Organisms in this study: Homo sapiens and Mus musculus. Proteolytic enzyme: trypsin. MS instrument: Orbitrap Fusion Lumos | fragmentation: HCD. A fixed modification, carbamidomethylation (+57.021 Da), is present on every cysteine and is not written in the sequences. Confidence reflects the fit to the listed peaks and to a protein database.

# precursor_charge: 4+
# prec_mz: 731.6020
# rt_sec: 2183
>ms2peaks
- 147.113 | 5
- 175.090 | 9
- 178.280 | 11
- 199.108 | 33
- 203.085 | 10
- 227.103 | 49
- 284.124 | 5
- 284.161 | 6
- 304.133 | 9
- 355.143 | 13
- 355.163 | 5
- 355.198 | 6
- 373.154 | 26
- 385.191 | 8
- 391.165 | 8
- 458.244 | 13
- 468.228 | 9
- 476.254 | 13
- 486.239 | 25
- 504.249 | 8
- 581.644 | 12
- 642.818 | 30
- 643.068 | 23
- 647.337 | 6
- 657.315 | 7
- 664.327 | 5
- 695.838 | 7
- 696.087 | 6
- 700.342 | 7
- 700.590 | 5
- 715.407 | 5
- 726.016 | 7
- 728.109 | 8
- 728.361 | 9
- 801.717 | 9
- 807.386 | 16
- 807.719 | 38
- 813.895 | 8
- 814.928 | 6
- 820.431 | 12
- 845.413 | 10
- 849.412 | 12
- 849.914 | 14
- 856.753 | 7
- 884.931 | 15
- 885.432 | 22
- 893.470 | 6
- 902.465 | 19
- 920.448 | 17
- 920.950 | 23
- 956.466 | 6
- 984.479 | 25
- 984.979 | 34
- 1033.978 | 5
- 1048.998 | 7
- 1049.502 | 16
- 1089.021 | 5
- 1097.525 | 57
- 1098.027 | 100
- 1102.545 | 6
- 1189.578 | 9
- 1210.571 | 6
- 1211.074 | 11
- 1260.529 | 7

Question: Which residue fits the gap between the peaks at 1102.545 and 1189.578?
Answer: Between the peaks lies a gap of 87.033, matching serine (S), for which the residue mass is 87.032.

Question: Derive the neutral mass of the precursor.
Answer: 2922.379 Da [(m/z − 1.00728) × 4].

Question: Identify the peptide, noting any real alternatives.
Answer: MATSIPEPEGAAAATAQHSAEPWARMGGK
Estimated probability: 0.99
Could also be: n/a

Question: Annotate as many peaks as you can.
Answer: y1 at 147.11; a2 at 175.09; b2 at 203.09; internal-PEG at 284.12; b3 at 304.13; internal-PEGA at 355.16; b4-H2O at 373.15; b4 at 391.17; a5 at 476.25; b5-H2O at 486.24; b5 at 504.25; y24+++ at 807.39; y24+++ isotope at 807.72; y15++ at 813.90; y16++ at 849.41; y16++ isotope at 849.91; y17++ at 884.93; y8-NH3 at 885.43; y8 at 902.47; y18++ at 920.45; y18++ isotope at 920.95; y20++ at 984.48; y20++ isotope at 984.98; y21++ at 1049.00; y21++ isotope at 1049.50; y22-NH3++ at 1089.02; y22++ at 1097.53; y22++ isotope at 1098.03; y10 at 1102.55; y11 at 1189.58; y24++ at 1210.57; y24++ isotope at 1211.07